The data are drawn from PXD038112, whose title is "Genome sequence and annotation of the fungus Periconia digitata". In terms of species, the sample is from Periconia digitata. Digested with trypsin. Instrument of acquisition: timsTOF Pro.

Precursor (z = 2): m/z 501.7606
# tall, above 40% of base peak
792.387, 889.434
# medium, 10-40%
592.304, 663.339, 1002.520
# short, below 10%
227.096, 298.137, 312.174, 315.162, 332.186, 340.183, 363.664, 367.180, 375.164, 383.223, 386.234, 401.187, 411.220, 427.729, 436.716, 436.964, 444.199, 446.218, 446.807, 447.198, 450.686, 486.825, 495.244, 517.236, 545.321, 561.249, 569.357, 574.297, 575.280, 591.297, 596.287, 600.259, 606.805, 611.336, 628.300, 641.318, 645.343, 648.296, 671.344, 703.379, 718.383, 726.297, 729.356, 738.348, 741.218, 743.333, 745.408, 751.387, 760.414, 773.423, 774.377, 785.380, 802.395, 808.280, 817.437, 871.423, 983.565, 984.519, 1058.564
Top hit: LPEAPYNAK
Match confidence: 99%
Precursor mass error: -11.5 ppm | Explained intensity: 75% | Taxon: Periconia digitata | Measured neutral mass: 1001.507 Da | Stretches of unproven order: A8-K9
Marked peaks:
mz,ion
332.186,y(3)
495.244,y(4)
592.304,y(5)
663.339,y(6)
792.387,y(7)
889.434,y(8)
340.183,b(3)
411.220,b(4)
671.344,b(6)
785.380,b(7)
315.162,y(3)-17
575.280,y(5)-17
774.377,y(7)-18
871.423,y(8)-18
383.223,a(4)
1002.520,precursor
298.137,PEA internal
375.164,PYN internal